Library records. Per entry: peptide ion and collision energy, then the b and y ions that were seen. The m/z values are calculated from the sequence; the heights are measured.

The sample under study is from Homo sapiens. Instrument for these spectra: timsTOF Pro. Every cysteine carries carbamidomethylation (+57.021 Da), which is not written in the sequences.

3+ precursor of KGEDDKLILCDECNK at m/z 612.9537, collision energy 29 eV
261.156 76 y2
315.166 30 b3
337.161 53 b6^2+
393.703 49 b7^2+
413.147 48 y6^2+
421.186 15 y3
430.193 38 b4
450.245 54 b8^2+
469.689 52 y7^2+
506.787 39 b9^2+
526.231 62 y8^2+
545.220 51 b5
550.229 34 y4
582.773 33 y9^2+
586.803 10 b10^2+
644.316 72 b11^2+
646.820 41 y10^2+
665.256 100 y5
673.315 43 b6
704.334 45 y11^2+
708.837 43 b12^2+
761.847 25 y12^2+
786.399 38 b7
788.853 52 b13^2+
825.287 36 y6
826.369 31 y13^2+
845.874 34 b14^2+
854.879 39 y14^2+
899.483 39 b8
938.371 95 y7
1012.567 6 b9
1051.455 26 y8
1164.539 30 y9

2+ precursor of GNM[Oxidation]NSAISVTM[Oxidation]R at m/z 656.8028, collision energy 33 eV
319.107 61 b3
423.202 77 y3
522.270 68 y4
609.302 100 y5
722.387 38 y6
793.424 28 y7
880.456 73 y8

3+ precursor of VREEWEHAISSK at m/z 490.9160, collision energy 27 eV
234.145 44 y2
321.177 17 y3
321.682 51 y6^2+
350.674 43 b5^2+
385.219 19 b3
434.261 34 y4
483.725 63 b7^2+
505.298 31 y5
514.262 41 b4
519.244 36 b8^2+
543.764 76 y9^2+
575.786 33 b9^2+
619.302 19 b10^2+
642.357 45 y6
686.336 6 y11^2+
700.341 26 b5
829.384 100 b6
957.479 33 y8
1037.480 22 b8
1237.596 29 b10